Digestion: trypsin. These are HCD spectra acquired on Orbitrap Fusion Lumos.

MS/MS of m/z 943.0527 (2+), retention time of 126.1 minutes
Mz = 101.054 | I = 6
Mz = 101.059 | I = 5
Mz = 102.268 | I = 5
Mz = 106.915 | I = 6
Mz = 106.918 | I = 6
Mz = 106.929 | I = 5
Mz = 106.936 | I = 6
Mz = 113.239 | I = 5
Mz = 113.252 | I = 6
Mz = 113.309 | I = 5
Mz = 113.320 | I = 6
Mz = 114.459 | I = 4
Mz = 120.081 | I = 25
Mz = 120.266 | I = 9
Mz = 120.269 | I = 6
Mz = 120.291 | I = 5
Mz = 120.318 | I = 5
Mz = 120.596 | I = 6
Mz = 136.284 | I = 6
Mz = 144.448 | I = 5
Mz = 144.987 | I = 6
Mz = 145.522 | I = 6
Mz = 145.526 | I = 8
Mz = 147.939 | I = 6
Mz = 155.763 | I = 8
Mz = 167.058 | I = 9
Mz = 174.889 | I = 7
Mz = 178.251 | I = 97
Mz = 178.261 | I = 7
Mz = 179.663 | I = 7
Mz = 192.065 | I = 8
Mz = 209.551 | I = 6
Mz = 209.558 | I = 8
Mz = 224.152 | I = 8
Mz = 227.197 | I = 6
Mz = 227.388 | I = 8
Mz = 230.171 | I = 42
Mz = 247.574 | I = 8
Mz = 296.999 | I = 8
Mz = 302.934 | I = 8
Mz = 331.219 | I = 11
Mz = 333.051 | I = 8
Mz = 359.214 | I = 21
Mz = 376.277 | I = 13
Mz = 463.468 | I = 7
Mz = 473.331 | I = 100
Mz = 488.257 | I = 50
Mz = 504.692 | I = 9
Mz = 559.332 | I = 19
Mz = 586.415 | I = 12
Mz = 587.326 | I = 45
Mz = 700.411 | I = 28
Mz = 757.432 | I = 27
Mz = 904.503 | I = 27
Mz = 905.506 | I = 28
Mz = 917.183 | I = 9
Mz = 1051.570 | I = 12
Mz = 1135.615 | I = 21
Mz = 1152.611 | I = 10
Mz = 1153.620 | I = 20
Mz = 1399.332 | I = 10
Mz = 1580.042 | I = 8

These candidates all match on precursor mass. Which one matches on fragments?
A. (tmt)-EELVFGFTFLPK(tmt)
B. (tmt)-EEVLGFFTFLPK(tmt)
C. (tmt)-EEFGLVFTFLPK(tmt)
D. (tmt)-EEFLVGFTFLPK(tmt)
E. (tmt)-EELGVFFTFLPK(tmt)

It is B, (tmt)-EEVLGFFTFLPK(tmt). For the b and y ions, the match counts are 9 for A, 11 for B, 8 for C, 8 for D and 9 for E.

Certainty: confident
Assignments: y1 (376.277); y2 (473.331); y3 (586.415); b1 (359.214); b2 (488.257); b3 (587.326); b4 (700.411); b5 (757.432); b6 (904.503); b7 (1051.570); b8 (1152.611); a1 (331.219); a3 (559.332); imm. F (120.081); intact tag (230.171); b6 M+1 (905.506)